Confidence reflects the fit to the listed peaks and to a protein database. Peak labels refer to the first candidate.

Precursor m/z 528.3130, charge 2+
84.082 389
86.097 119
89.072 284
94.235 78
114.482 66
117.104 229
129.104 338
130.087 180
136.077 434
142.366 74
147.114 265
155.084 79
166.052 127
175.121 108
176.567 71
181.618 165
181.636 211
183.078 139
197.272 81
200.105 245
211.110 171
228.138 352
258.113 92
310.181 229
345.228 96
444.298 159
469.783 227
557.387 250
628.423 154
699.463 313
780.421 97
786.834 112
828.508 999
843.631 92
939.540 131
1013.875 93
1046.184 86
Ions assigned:
175.12  y1 +R
345.23  y3 +AV
444.30  y4 +V
557.39  y5 +L
628.42  y6 +A
699.46  y7 +A
828.51  y8 +E
228.14  b2 +VQ
939.54  y9-NH3
469.78  y9-H2O(2+)
211.11  b2-NH3
258.11  internal QE
86.10  imm L/I
Top candidate: VQEAALVAVR
Posterior probability: 0.99
Other contenders: none
Modifications: none; Calculated monoisotopic mass: 1054.6135 Da; Explained intensity: 43%; Backbone bonds with an ion: 7 of 9; Precursor neutral mass: 1054.611 Da; Termini: one end was not made by the enzyme

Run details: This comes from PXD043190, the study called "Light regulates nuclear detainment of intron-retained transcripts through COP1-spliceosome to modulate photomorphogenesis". Derived from Arabidopsis thaliana. Sample details: genotype: DCS2 overexpression (YFP tag); treatment: immunoprecipitation bait DCS2 (YFP tag). For digestion, trypsin was used. Precursors were fragmented using HCD; instrument: Orbitrap Fusion.